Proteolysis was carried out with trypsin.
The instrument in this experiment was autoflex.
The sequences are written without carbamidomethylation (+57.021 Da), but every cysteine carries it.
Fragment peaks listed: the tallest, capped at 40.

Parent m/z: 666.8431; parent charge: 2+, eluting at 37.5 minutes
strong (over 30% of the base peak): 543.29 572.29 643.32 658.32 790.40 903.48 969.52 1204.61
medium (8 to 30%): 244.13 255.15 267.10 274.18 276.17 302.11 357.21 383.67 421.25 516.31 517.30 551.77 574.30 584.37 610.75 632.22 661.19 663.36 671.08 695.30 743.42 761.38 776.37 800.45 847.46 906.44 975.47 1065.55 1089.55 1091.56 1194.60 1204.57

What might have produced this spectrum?
KDWLFAPHYR [0.99]

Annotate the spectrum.
y6 = 790.40 | b4 = 543.29 | y7 = 903.48 | parent-17^2+ = 658.32 | y9 = 1204.61 | y5 = 643.32 | y4 = 572.29 | b6 = 761.38 | y8 = 1089.55 | b2 = 244.13

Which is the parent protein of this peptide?
26S proteasome non-ATPase regulatory subunit 6 (PSMD6, Q15008), residues 284 to 293.